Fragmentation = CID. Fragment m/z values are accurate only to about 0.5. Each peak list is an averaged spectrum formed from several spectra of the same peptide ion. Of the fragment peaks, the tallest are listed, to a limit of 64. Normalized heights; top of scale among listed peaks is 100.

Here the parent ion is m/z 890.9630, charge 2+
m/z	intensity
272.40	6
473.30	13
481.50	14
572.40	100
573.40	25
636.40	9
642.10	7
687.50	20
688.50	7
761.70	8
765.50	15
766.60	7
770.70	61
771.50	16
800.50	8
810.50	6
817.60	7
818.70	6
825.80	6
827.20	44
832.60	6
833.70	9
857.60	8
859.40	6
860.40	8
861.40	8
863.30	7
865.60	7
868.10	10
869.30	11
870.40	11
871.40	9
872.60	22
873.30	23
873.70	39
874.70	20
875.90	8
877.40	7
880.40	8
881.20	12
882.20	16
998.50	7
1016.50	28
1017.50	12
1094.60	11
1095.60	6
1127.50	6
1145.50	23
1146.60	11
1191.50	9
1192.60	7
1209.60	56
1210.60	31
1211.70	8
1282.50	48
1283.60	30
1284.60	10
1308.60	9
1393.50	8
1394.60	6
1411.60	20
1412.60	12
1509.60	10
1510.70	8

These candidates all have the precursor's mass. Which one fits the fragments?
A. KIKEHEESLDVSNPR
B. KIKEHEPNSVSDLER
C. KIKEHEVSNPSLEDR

A: KIKEHEESLDVSNPR.

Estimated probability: 99%
Fragment assignments:
y2: 272.40
y4: 473.30
y5: 572.40
y6: 687.50
y7: 800.50
y9: 1016.50
y10: 1145.50
y11: 1282.50
y11 2+: 642.10
y12: 1411.60
y13 2+: 770.70
y14 2+: 827.20
b5: 636.40
b6: 765.50
b9: 1094.60
b10: 1209.60
b11: 1308.60
b13: 1509.60
y8-NH3: 870.40
y9-H2O: 998.50
y10-H2O: 1127.50
b4-H2O: 481.50
b7-NH3: 877.40
b10-H2O: 1191.50
precursor-H2O 2+: 882.20
y5 M+1: 573.40
y6 M+1: 688.50
b6 M+1: 766.60
y9 M+1: 1017.50
b9 M+1: 1095.60
y10 M+1: 1146.60
b10 M+1: 1210.60
y11 M+1: 1283.60
y12 M+1: 1412.60
b13 M+1: 1510.70